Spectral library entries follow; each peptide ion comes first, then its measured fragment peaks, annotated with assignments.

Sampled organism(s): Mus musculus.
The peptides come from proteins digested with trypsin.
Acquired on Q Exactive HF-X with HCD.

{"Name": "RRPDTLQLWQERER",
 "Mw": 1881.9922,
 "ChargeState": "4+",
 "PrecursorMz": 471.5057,
 "masses": [136.076, 147.113, 159.091, 173.129, 175.119, 187.144, 215.138, 227.155, 244.165, 263.148, 272.173, 304.161, 313.672, 342.177, 370.216, 378.728, 392.195, 434.243, 508.769, 564.284, 571.281, 572.796, 608.653, 609.314, 679.862, 683.329, 700.335, 713.372, 730.391, 785.899, 786.399, 827.415, 830.469, 840.440, 843.445, 886.418, 903.450, 907.448, 938.457, 956.486, 960.463, 999.499, 1009.485, 1026.503, 1027.513, 1035.558, 1110.541, 1111.518, 1156.586],
 "heights": [28, 15, 47, 16, 45, 17, 18, 14, 18, 100, 14, 8, 7, 6, 8, 7, 8, 42, 20, 20, 17, 30, 14, 27, 47, 15, 19, 6, 6, 7, 8, 12, 9, 6, 4, 9, 3, 2, 3, 3, 3, 3, 2, 4, 4, 2, 2, 2, 2],
 "annotation": ["", "", "imm W", "", "y1", "int. TL-CO", "int. TL", "", "", "b4(2+)", "", "y2", "b5(2+)", "", "b6(2+)", "", "", "b7(2+)", "y7(2+)", "y8-NH3(2+)", "", "y8(2+)", "", "b5-NH3", "y10(2+)", "", "y5-NH3", "", "", "y12(2+)", "y12(2+) M+1", "", "", "", "", "y6-NH3", "y6", "", "", "", "", "y7-NH3", "", "", "", "", "", "", ""]}
Confidence: secure, 99%

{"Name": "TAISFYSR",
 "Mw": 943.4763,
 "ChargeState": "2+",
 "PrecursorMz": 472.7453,
 "masses": [70.066, 72.081, 74.061, 84.045, 84.081, 86.097, 129.102, 145.097, 171.113, 173.092, 175.119, 187.144, 201.124, 214.466, 215.139, 242.150, 257.123, 299.172, 325.189, 327.241, 342.214, 361.220, 366.689, 370.209, 428.255, 444.292, 462.267, 531.312, 557.307, 572.279, 575.350, 575.445, 635.321, 646.387, 659.314, 664.440, 703.408, 730.357, 772.401, 816.485, 843.438, 873.539],
 "heights": [17, 12, 4, 5, 10, 100, 11, 17, 9, 14, 14, 11, 3, 6, 4, 7, 3, 5, 3, 1, 6, 5, 2, 4, 4, 5, 19, 2, 1, 4, 18, 1, 2, 12, 15, 3, 40, 1, 8, 2, 1, 1],
 "annotation": ["", "", "a1", "", "", "imm L/I", "", "a2", "", "b2", "y1", "", "int. IS", "", "", "", "", "", "", "", "", "", "", "", "", "", "", "", "", "y4", "", "", "", "", "y5", "", "", "", "y6", "", "y7", ""]}
Confidence: secure, 99%

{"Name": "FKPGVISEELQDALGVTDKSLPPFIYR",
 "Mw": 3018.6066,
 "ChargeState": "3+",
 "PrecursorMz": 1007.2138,
 "masses": [215.139, 226.119, 226.155, 231.149, 254.150, 276.170, 338.183, 339.239, 348.192, 367.234, 382.245, 399.148, 410.241, 451.267, 454.266, 459.211, 486.180, 512.286, 521.782, 560.826, 572.293, 584.312, 642.396, 651.322, 655.327, 668.861, 673.335, 695.382, 712.348, 746.910, 764.371, 792.440, 825.430, 832.413, 838.972, 841.480, 896.483, 915.494, 992.553, 1042.547, 1120.651, 1146.604, 1189.621, 1191.093, 1235.675, 1244.603, 1246.156, 1336.725, 1372.721, 1408.714, 1414.707, 1425.679, 1492.813, 1494.793, 1509.723, 1527.747, 1586.770, 1605.882, 1606.862, 1676.913, 1791.953, 1792.935, 1953.019, 1954.976],
 "heights": [7, 6, 8, 6, 45, 26, 6, 18, 5, 15, 6, 4, 7, 3, 5, 5, 3, 6, 4, 6, 4, 4, 4, 4, 5, 3, 6, 10, 8, 8, 8, 100, 8, 5, 8, 15, 8, 47, 34, 19, 19, 16, 46, 13, 14, 10, 27, 24, 53, 5, 5, 5, 23, 6, 6, 15, 5, 8, 5, 8, 5, 4, 8, 5],
 "annotation": ["", "", "int. KP", "", "int. PGV", "b2", "y2", "", "y5(2+)", "int. PGVI", "int. KPGV", "", "", "y3", "int. PGVIS", "int. ISEE", "", "b5-NH3", "", "y9(2+)", "", "", "b6", "", "", "y11(2+)", "", "y5", "", "y13(2+)", "", "y6", "", "", "y15(2+)", "", "y16(2+)", "", "y8", "", "y9", "", "y21(2+)", "", "y10", "", "y22(2+)", "y11", "y25(2+)", "", "b13", "", "y13", "", "", "", "", "y14", "", "y15", "y16", "", "", ""]}
Confidence: secure, 99%